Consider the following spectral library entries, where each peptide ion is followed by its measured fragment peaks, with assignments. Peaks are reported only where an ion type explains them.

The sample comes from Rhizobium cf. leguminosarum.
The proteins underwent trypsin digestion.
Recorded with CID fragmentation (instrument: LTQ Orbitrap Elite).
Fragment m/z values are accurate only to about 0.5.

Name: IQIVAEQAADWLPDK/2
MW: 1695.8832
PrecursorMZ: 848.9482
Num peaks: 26
261.9 5 y2+
341.0 9 y3-H2O+
355.0 12 b3+
359.0 56 y3+
472.1 22 y4+
654.2 6 b6+
658.2 21 y5+
728.3 6 y13++
773.2 22 y6+
774.2 6 y6+ isotope
782.2 6 b7+
835.3 23 b8-H2O+
915.3 14 y8+
924.4 16 b9+
1039.4 12 b10+
1043.3 14 y9+
1044.4 6 y9+ isotope
1172.4 16 y10+
1225.5 30 b11+
1243.5 19 y11+
1320.6 9 b12-H2O+
1338.5 100 b12+
1339.6 31 b12+ isotope
1342.6 21 y12+
1455.7 19 y13+
1550.6 7 b14+
P(correct): 99%

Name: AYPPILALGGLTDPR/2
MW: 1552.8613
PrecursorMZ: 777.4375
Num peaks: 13
272.0 9 y2+
651.3 2 y13-H2O++
658.1 2 y6+
660.2 100 y13++
715.2 6 y7+
828.3 2 y8+
839.3 3 b8+
896.3 3 b9+
1048.5 13 b11-H2O+
1049.5 2 b11-H2O+ isotope
1222.5 3 y12+
1282.5 9 b13+
1283.5 2 b13+ isotope
P(correct): 99%

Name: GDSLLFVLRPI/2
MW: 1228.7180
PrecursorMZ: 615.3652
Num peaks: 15
228.9 40 y2+
354.9 4 b4-H2O+
385.1 17 y3+
486.1 6 b5+
498.1 10 y4+
501.1 29 b9++
580.3 7 y5-NH3+
597.2 24 y5+
598.2 10 y5+ isotope
732.2 6 b7+
744.4 8 y6+
745.2 5 y6+ isotope
845.4 13 b8+
1001.5 100 b9+
1002.5 24 b9+ isotope
P(correct): 99%

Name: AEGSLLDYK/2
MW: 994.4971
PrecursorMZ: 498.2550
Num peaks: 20
200.8 22 b2+
310.0 17 y2+
345.0 4 b4+
425.1 8 y3+
440.1 3 b5-H2O+
458.0 4 b5+
489.1 50 p-H2O++
538.2 10 y4+
539.1 2 y4+ isotope
553.2 2 b6-H2O+
571.2 5 b6+
651.3 9 y5+
668.2 3 b7-H2O+
686.2 13 b7+
687.2 2 b7+ isotope
738.3 5 y6+
777.3 2 y7-H2O+
795.4 100 y7+
796.3 17 y7+ isotope
849.3 2 b8+
P(correct): 99%